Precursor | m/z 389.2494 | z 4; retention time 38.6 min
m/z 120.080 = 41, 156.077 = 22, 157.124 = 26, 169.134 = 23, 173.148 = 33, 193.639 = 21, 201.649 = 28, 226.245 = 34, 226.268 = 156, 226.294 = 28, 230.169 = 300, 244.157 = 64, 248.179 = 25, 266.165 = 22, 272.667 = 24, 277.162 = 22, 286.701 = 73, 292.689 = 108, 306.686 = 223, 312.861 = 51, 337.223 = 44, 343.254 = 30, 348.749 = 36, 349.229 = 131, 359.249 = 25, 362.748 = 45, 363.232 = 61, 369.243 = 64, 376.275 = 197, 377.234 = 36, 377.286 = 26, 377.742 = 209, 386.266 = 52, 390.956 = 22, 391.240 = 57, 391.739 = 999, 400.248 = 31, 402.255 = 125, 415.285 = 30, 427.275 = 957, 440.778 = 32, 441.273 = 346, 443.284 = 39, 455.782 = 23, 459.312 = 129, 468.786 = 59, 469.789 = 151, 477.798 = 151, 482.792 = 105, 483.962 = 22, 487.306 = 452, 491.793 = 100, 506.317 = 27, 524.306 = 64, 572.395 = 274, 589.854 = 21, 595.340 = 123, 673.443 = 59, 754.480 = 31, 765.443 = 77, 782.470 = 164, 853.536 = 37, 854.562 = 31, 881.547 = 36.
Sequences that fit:
1) (tmt)-RPELGVTLT(-h2o)K(tmt) [probable, 90%]
PTMs: a TMT 6/10/11-plex tag on the N-terminus, dehydration on T9 and a TMT 6/10/11-plex tag on K10; Calculated monoisotopic mass: 1552.9707 Da; Matched intensity: 49%; Bonds covered: 8 of 9; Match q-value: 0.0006; From protein: Glycogenin-1 (GYG1, P46976); Species: Homo sapiens
Marked peaks: 391.739 is b5²⁺, 441.273 is b6²⁺, 230.169 is intact tag, 572.395 is y3, 306.686 is b3²⁺, 376.275 is y1, 782.470 is b5, 459.312 is y2, 595.340 is b3-NH3, 482.792 is b7-H2O²⁺, 491.793 is b7²⁺, 765.443 is b5-NH3, 286.701 is y3²⁺, 363.232 is b4²⁺, 673.443 is y4, 386.266 is b1, 337.223 is y4²⁺, 881.547 is b6, 754.480 is a5, 359.249 is y1-NH3, 589.854 is b9²⁺, 193.639 is b1²⁺

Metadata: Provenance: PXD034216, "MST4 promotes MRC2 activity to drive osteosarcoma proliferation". The origin of the sample is Homo sapiens. The digestion used trypsin. Data were collected with HCD fragmentation on Orbitrap Fusion.